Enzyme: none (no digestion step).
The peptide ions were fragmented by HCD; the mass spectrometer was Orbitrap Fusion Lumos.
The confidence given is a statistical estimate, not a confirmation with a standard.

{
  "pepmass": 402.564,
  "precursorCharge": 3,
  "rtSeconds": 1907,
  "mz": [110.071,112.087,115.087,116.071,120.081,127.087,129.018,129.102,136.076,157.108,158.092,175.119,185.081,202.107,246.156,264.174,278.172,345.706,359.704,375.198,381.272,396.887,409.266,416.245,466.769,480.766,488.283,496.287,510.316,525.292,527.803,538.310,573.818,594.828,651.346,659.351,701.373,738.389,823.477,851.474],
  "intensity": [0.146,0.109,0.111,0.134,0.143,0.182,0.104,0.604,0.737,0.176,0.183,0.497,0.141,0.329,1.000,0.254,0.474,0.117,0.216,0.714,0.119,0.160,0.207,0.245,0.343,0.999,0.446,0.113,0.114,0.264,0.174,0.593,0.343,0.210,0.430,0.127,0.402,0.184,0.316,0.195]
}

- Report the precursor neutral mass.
  Result 1204.670 Da; calc: (m/z − 1.00728) × 3.

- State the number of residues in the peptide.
  9 amino acid residues.

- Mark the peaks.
  112.09 = imm(R-NH3), 136.08 = imm(Y), 157.11 = b2^2, 158.09 = y1-NH3, 175.12 = y1, 246.16 = y2, 278.17 = b4^2, 359.70 = b5^2, 375.20 = y3, 396.89 = prec-NH3^3, 409.27 = b3-NH3, 416.25 = b6^2, 480.77 = b7^2, 488.28 = y4, 525.29 = y8^2, 538.31 = b4-NH3, 651.35 = y5, 701.37 = b5-NH3

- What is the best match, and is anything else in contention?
  RRIEYIEAR
Match probability: 99%